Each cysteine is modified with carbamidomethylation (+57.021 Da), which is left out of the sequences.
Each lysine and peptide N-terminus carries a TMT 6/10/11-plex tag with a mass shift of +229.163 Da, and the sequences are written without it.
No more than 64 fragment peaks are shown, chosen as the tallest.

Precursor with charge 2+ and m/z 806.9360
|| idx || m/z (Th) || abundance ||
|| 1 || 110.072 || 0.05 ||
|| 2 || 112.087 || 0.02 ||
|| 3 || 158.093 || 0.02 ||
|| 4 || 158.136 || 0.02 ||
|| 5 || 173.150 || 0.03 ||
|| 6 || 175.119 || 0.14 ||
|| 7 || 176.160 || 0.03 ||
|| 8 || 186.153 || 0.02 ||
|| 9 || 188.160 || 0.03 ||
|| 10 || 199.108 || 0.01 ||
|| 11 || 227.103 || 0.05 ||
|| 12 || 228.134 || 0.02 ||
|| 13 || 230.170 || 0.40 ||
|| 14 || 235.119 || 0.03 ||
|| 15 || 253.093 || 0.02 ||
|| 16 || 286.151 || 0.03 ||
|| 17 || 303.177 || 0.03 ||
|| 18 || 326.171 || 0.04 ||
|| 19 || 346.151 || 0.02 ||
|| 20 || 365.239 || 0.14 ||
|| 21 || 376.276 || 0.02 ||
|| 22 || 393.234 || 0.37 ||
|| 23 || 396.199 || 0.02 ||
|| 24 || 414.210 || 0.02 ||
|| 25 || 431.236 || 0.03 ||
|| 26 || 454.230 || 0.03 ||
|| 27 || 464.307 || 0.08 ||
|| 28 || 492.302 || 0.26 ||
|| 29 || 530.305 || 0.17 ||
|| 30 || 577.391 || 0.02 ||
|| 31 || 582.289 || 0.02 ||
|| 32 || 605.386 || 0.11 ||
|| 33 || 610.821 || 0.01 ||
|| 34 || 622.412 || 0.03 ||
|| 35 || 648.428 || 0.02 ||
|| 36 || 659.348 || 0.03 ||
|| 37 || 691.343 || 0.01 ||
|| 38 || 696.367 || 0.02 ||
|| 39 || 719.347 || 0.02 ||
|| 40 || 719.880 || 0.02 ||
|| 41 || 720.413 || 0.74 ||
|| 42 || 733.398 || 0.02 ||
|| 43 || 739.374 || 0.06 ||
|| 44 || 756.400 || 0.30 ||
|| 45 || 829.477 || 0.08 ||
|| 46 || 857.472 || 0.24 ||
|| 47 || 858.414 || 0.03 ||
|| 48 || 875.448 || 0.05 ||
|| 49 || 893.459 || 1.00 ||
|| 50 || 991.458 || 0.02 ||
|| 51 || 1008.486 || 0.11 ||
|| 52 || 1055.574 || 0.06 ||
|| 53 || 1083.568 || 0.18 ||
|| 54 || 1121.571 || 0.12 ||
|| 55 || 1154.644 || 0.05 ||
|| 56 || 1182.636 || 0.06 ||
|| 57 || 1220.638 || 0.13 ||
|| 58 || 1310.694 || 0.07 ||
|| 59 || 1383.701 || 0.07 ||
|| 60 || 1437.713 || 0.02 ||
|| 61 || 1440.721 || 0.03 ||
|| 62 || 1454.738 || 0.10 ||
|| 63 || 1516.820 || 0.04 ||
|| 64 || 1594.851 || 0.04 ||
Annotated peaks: 175.119: y1 +R, 303.177: y2 +Q, 431.236: y3 +Q, 530.305: y4 +V, 659.348: y5 +E, 756.400: y6 +P, 893.459: y7 +H, 1008.486: y8 +D, 1121.571: y9 +I, 1220.638: y10 +V, 610.821: y10^2, 393.234: b1 +Y, 492.302: b2 +V, 605.386: b3 +I, 720.413: b4 +D, 857.472: b5 +H, 1083.568: b7 +PE, 1182.636: b8 +V, 1310.694: b9 +Q, 719.880: b10^2 +Q, 158.093: y1-17, 286.151: y2-17, 414.210: y3-17, 739.374: y6-17, 875.448: y7-18, 991.458: y8-17, 365.239: a1, 464.307: a2, 577.391: a3, 829.477: a5, 1055.574: a7, 1154.644: a8, 199.108: PE-28 internal, 227.103: PE internal, 228.134: VQ internal, 235.119: HP internal, 253.093: DH internal, 326.171: PEV internal, 454.230: PEVQ internal, 582.289: PEVQQ internal, 110.072: immonium H, 112.087: immonium R-17, 230.170: cleaved tag
Top candidate: YVIDHPEVQQR, 99%
Modifications: only the fixed ones
Intensity explained: 89%
Backbone bonds with an ion: 10 of 10

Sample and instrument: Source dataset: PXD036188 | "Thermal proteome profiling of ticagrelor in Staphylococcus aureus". Sample from Staphylococcus aureus. Experimental condition: tmt mix: ticagrelor doses and temperatures (2D thermal proteome profiling). enzyme=trypsin. Spectra were acquired on Q Exactive.